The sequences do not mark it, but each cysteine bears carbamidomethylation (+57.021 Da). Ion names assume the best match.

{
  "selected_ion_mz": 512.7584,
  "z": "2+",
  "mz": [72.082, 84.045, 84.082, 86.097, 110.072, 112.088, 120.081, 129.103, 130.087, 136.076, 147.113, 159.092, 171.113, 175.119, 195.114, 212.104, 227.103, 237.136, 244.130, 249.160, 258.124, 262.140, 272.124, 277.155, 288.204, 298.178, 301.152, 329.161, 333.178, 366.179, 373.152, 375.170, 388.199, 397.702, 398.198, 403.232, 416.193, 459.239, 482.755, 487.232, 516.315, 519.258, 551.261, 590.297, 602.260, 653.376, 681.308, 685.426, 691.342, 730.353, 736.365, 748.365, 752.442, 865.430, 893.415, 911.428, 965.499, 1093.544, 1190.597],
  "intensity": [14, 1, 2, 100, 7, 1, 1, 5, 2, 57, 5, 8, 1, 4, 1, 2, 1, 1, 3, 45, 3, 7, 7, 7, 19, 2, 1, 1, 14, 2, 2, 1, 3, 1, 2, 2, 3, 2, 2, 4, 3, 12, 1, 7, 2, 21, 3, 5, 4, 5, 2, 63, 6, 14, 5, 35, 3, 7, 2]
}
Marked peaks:
147.113	y1 +K
262.140	y2 +D
333.178	y3 +A
519.258	y4 +W
590.297	y5 +A
691.342	y6 +T
748.365	y7 +G
911.428	y8 +Y
277.155	b2 +IY
129.103	y1-H2O
130.087	y1-NH3
244.130	y2-H2O
730.353	y7-H2O
893.415	y8-H2O
249.160	a2
258.124	internal AW
329.161	internal AWA
373.152	internal WAD
416.193	internal GTAW
84.082	K-NH3 immonium
86.097	L/I immonium
136.076	Y immonium
159.092	W immonium
Best match: IYGTAWADK 99%
Modifications: none
Monoisotopic mass: 1023.5025 Da
Precursor error: -0.3 ppm
Backbone bonds with an ion: 8 of 8
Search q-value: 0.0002
Protein: Threonine--tRNA ligase (thrS, A0AB37VCB6)
Position in protein: 218-226
Taxon: Enterobacter cloacae
Precursor neutral mass: 1023.502 Da

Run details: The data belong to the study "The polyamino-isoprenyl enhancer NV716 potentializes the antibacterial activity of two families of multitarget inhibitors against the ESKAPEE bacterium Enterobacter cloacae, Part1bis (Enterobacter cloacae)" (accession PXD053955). Source organism: Enterobacter cloacae. Experimental condition: strain: ATCC 23355; material: cell lysate; extract: streptavidin enrichment of click-labelled proteins. Digested with trypsin. What were the spectra measured on? Q Exactive Plus. Processing: isotope clusters collapsed and converted to charge 1; other peaks left as measured.